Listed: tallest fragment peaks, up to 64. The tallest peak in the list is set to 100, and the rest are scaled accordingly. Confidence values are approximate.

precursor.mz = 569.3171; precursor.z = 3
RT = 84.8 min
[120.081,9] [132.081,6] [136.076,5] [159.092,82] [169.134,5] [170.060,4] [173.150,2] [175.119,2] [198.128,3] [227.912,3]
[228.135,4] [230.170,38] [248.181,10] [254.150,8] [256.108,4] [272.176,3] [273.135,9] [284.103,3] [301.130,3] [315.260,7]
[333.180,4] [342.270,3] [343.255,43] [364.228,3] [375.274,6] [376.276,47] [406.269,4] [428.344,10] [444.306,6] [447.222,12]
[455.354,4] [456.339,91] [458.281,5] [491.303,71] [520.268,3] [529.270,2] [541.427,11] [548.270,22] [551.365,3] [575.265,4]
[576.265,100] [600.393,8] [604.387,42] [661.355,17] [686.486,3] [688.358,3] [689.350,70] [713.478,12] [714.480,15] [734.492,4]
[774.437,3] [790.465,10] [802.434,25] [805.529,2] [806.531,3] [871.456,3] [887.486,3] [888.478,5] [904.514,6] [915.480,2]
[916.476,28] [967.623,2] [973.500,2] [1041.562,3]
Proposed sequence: (tmt)-CNEIINWLDK(tmt)
Assignment confidence: 0.99
Modified residues: a TMT 6/10/11-plex tag on the N-terminus and a TMT 6/10/11-plex tag on K10 | Monoisotopic mass: 1704.9275 Da | Backbone bonds with an ion: 9 of 9 | Source protein: Heat shock cognate 71 kDa protein (HSPA8, P11142) | Position in protein: 574-583 | Organism: Homo sapiens
Fragment assignments:
* 159.092 = immonium W
* 228.135 = internal IN
* 230.170 = whole tag
* 273.135 = internal NW-CO
* 301.130 = internal NW
* 333.180 = b1
* 376.276 = y1
* 447.222 = b2
* 491.303 = y2
* 548.270 = a3
* 576.265 = b3
* 604.387 = y3
* 661.355 = a4
* 689.350 = b4
* 774.437 = a5
* 790.465 = y4
* 802.434 = b5
* 887.486 = y5-NH3
* 888.478 = a6
* 904.514 = y5
* 916.476 = b6

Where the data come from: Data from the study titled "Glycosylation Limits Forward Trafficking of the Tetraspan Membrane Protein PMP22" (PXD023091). Biological source: Homo sapiens. Sample details: strain: HEK293; material: cell lysate; treatment: anti-myc co-immunoprecipitation (PMP22 bait); extract: anti-myc immunoprecipitate; method: TMT 6-plex, MudPIT LC-MS/MS. enzyme=trypsin. Fragmented using HCD.